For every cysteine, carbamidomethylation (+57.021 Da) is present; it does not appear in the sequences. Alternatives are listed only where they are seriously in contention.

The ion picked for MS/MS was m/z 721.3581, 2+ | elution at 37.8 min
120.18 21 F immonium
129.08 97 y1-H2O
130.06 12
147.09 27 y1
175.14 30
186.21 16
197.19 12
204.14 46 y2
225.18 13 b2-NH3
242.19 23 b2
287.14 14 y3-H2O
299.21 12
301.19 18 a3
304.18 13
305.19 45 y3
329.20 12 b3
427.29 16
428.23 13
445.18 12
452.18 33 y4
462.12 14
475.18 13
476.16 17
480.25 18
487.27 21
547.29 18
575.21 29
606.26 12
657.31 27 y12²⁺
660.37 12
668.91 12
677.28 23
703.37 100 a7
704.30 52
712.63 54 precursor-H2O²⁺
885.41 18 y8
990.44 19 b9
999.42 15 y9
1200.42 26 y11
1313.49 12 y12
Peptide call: KLSNNSSCVFTGK, very high, 99%
Mods: only the fixed ones
Monoisotopic mass: 1440.7031 Da
Explained intensity: 62%
Backbone bonds with an ion: 9 of 12
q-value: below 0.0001

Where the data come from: Sample species: Salmonella phage SPN3US. Conditions of this sample: material: cells; medium: M9CA medium with glucose. Proteolytic enzyme: trypsin. The peptides were measured on Orbitrap Fusion Lumos. Fragments were measured at unit resolution, so match them within 0.5 m/z.